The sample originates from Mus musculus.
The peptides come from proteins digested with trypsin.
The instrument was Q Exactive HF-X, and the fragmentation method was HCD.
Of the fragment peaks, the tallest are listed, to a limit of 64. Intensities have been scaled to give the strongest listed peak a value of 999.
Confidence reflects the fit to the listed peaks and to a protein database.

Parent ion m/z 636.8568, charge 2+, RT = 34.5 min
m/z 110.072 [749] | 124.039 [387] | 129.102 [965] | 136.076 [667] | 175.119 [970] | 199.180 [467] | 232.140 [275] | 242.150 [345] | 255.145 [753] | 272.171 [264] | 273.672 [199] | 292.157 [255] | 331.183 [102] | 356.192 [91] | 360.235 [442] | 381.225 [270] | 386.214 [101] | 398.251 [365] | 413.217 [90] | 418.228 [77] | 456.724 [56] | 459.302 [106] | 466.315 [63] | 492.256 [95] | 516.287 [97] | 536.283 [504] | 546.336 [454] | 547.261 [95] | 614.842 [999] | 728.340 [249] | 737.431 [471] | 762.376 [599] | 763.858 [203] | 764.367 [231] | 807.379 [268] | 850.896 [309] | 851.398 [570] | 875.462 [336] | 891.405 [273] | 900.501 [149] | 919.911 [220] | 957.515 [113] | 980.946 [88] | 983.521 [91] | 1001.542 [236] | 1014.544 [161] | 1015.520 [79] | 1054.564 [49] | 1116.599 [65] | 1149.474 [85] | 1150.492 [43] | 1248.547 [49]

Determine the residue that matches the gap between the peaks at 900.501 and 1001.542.
They sit 101.041 apart, and that matches threonine (T) (residue mass 101.048).

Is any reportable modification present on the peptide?
No modification to report.

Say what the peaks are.
* 175.119 = y1
* 272.171 = y2
* 536.283 = y4
* 762.376 = y6
* 875.462 = y7
* 516.287 = y8++
* 242.150 = b2
* 398.251 = b3
* 737.431 = b6
* 900.501 = b7
* 1001.542 = b8
* 255.145 = y2-NH3
* 356.192 = y3-NH3
* 1014.544 = y8-NH3
* 381.225 = b3-NH3
* 136.076 = immonium Y

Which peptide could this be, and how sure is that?
LQRLPEYTPR
Est. probability: 0.99
Competing matches: none in contention

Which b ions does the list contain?
b2, b3, b6, b7 and b8.

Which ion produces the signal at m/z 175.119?
m/z 175.119 represents y1, namely the last residue (R), charge 1+.